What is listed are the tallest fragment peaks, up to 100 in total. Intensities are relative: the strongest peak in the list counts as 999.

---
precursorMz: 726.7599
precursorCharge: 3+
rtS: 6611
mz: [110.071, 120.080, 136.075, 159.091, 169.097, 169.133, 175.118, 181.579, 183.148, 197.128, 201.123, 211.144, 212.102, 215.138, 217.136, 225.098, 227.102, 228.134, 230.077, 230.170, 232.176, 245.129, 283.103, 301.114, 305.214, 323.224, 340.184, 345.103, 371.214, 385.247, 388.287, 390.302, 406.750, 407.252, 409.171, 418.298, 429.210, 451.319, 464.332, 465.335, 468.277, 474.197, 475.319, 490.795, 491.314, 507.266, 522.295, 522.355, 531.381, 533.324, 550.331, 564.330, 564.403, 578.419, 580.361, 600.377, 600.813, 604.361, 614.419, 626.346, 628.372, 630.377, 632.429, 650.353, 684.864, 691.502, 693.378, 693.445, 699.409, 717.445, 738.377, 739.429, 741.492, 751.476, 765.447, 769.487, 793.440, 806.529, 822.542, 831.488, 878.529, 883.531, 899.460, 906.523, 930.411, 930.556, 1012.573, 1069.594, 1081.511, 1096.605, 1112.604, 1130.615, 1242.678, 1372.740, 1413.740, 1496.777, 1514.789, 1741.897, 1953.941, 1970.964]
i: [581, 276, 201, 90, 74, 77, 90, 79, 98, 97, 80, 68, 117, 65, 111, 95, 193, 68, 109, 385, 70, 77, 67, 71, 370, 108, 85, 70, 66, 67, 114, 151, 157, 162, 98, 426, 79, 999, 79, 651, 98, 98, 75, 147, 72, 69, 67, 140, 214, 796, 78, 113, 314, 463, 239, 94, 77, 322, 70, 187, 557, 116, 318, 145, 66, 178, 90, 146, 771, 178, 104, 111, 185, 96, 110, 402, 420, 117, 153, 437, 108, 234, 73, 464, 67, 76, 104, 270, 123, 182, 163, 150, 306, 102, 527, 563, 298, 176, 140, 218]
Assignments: {"y1 +K[TMTpro]": 451.319, "y2 +E": 580.361, "y3 +L": 693.445, "y4 +L": 806.529, "b1 +[TMTpro]-L": 418.298, "b2 +D": 533.324, "b3 +P": 630.377, "b4 +Y": 793.440, "b5 +L": 906.523, "b6^2 +H": 522.295, "b7 +S": 1130.615, "b9 +LE": 1372.740, "b7-18": 1112.604, "a1": 390.302, "a4": 765.447, "a5": 878.529, "H immonium": 110.071, "Y immonium": 136.075, "whole tag": 305.214}
Peptide: [TMTpro]-LDPYLHSLELLEK[TMTpro], very high
PTMs: a TMTpro tag on the N-terminus and a TMTpro tag on K13 | Elemental formula: C89[13C]14H166N18[15N]4O28 | Cleavages seen: 11 of 12 | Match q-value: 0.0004

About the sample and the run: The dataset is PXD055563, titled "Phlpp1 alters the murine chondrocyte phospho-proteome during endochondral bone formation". The sample was sourced from Mus musculus. Conditions of this sample: material: chondrocytes; extract: total protein (unenriched); fraction: 09. Peptides were produced with trypsin as the protease. Recorded on Orbitrap Fusion Lumos.